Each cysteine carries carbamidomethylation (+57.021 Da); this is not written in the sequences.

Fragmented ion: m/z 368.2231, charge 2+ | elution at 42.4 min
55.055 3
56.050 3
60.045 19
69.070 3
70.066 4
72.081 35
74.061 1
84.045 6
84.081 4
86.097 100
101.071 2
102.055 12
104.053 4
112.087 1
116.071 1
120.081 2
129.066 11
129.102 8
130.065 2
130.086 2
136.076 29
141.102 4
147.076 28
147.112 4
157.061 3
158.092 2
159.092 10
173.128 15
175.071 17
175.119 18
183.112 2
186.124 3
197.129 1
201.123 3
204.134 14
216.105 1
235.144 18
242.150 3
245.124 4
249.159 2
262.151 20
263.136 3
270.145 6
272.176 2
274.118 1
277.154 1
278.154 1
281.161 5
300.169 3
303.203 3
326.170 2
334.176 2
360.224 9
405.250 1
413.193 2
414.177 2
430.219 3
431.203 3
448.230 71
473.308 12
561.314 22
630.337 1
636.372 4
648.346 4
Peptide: VYLGVGK
Certainty: confident
Precursor error: -1.4 ppm | Cleavages seen: 6 of 6 | Source protein: Na(+)-translocating NADH-quinone reductase subunit A (nqrA, D8DWC1) | Protein positions: 188-194 | Protein's organism: Segatella baroniae | Precursor neutral mass: 734.432 Da | Residues the ladder does not order: none
Peak assignments: y1 at 147.112, y2 at 204.134, y3 at 303.203, y4 at 360.224, y5 at 473.308, y6 at 636.372, b2 at 263.136, y1-H2O at 129.102, y1-NH3 at 130.086, y2-H2O at 186.124, a2 at 235.144, internal YL-CO at 249.159, internal YL at 277.154, internal YLG at 334.176, imm. V at 72.081, imm. K-NH3 at 84.081, imm. L/I at 86.097, imm. Y at 136.076

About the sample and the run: The sample analysed here came from Segatella baroniae B14. Cleaved with trypsin. The measurements used Q Exactive HF as the mass spectrometer and HCD for fragmentation.